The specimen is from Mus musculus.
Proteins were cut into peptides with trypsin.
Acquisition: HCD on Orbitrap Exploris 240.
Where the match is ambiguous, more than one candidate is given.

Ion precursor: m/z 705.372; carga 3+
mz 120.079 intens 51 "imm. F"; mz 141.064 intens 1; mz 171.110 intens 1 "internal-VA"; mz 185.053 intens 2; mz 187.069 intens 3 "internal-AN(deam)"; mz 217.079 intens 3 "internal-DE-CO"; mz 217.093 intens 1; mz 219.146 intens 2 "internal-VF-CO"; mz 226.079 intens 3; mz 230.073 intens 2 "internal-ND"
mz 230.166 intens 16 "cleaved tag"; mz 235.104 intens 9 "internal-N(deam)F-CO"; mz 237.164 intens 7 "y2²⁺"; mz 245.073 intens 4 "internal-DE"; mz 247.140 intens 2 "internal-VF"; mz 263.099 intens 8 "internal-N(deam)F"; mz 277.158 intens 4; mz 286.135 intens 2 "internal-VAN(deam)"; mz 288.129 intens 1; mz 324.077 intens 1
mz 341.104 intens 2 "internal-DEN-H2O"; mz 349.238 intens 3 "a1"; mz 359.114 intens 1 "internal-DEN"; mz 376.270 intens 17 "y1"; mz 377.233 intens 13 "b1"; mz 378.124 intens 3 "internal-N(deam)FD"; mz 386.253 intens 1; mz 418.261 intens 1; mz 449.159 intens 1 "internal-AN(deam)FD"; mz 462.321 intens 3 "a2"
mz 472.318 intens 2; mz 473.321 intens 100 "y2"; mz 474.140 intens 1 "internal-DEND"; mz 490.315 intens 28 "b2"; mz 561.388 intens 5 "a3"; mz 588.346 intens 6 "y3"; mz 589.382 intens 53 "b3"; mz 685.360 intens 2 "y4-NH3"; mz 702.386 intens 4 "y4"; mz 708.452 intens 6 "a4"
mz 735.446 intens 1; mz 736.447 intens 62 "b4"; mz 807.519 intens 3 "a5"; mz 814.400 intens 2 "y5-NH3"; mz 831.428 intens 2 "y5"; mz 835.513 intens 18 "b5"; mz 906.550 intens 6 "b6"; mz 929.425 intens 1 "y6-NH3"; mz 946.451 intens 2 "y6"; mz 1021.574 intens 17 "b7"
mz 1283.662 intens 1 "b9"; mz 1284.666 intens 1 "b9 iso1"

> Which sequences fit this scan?
(tmt)-FLVFVAN(deam)FDENDPK(tmt)
ID confidence: almost certain, 99%